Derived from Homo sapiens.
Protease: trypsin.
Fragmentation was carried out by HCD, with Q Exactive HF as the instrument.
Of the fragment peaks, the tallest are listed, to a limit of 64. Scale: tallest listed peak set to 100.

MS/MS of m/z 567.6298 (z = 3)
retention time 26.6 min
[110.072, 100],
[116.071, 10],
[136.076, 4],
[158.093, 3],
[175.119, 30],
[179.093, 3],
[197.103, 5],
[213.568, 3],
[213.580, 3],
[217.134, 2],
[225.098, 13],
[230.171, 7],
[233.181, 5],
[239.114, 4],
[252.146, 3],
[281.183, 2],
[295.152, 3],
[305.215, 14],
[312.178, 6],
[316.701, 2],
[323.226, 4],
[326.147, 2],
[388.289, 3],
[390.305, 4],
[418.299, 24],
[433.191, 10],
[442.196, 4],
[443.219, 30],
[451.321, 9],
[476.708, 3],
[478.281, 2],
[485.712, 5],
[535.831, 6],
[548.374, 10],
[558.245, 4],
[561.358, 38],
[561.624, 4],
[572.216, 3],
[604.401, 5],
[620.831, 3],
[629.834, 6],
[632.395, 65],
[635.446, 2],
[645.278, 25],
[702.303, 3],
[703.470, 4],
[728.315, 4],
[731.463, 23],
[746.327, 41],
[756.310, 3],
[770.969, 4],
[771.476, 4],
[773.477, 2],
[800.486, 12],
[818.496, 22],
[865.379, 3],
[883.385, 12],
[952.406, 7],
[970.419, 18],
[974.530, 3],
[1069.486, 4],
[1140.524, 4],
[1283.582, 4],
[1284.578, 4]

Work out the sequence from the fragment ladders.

Since the precursor at m/z 567.6298 has charge 3+, its neutral mass is 1699.868 Da.

Reading the y ions from the C-terminus, with water plus a proton (19.018) as the start:
y1 175.119: +156.101 = R
y2 312.178: +137.059 = H
y3 443.219: +131.041 = M
y4 558.245: +115.026 = D
y5 645.278: +87.033 = S
y6 746.327: +101.049 = T
y7 883.385: +137.058 = H
y8 970.419: +87.034 = S
y9 1069.486: +99.067 = V
y10 1140.524: +71.038 = A
y11 1283.582: +143.058 = E(+14.02)
What is left from the last y ion to MH+: 417.29 = L/I with the terminal +304.21

b series, read from the N-terminus, beginning at a proton (1.007):
b1 418.299: +417.292 = L/I with the terminal +304.21
b2 561.358: +143.059 = E(+14.02)
b3 632.395: +71.037 = A
b4 731.463: +99.068 = V
b5 818.496: +87.033 = S

Peptide matched to the spectrum: (tmtpro)-LE(me)AVSHTSDMHR, computed mass 1699.864 Da. Note that the steps do not separate L from I.

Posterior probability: 90%
Fragment ions: imm H = 110.072 | y1-NH3 = 158.093 | y1 = 175.119 | internal-SH-CO = 197.103 | internal-SH = 225.098 | internal-HT = 239.114 | y2-NH3 = 295.152 | cleaved tag = 305.215 | y2 = 312.178 | internal-SHT = 326.147 | a1 = 390.305 | b1 = 418.299 | y7-H2O++ = 433.191 | y7++ = 442.196 | y3 = 443.219 | y8-H2O++ = 476.708 | b6++ = 478.281 | y8++ = 485.712 | y4 = 558.245 | b2 = 561.358 | precursor-H2O+++ = 561.624 | a3 = 604.401 | b9-H2O++ = 620.831 | b9++ = 629.834 | b3 = 632.395 | y5 = 645.278 | a4 = 703.470 | y6-H2O = 728.315 | b4 = 731.463 | y6 = 746.327 | b5-H2O = 800.486 | b5 = 818.496 | y7-H2O = 865.379 | y7 = 883.385 | y8-H2O = 952.406 | y8 = 970.419 | y9 = 1069.486 | y10 = 1140.524 | y11 = 1283.582 | y11 isotope = 1284.578